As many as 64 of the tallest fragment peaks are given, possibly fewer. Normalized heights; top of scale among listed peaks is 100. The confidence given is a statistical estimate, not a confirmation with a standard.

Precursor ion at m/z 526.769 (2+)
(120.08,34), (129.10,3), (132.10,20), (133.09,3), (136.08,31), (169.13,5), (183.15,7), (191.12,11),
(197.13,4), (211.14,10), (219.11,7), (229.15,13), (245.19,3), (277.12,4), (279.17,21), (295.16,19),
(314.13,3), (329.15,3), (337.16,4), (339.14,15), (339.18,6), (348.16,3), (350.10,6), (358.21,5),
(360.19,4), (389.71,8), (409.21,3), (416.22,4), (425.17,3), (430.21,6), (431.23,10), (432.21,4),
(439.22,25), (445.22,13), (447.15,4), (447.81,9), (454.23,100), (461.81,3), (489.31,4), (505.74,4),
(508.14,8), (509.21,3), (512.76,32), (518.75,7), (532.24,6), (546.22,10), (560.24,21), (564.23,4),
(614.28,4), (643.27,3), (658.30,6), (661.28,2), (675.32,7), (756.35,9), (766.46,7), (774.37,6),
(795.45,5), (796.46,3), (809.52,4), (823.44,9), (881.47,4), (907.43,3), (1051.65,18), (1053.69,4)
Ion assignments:
y_1 132.10
y_2 279.17
y_4 489.31
b_2 219.11
b_3 348.16
b_5 564.23
b_6 661.28
b_7 774.37
b_5-H2O 546.22
b_6-H2O 643.27
b_7-H2O 756.35
a_2 191.12
Proposed sequence: AFESEPLFL [firm]
Elemental formula: C51H73N9O15; Matched intensity: 16%; Bonds covered: 6 of 8; Protein match: Pogo transposable element with ZNF domain (POGZ, Q7Z3K3); Neutral mass: 1051.523 Da

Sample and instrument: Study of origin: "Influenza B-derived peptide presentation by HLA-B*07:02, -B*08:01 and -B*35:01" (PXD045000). Sample origin: Homo sapiens. Recorded for this sample: strain: C1R.B*07:02; material: B-lymphoblastoid cells; genotype: transfected with HLA-B*07:02; treatment: uninfected; extract: HLA class I peptides immunopurified with W6/32 antibody; fraction: pool 4. The experiment did not involve protease digestion of the sample. The experiment used Q Exactive as its mass spectrometer.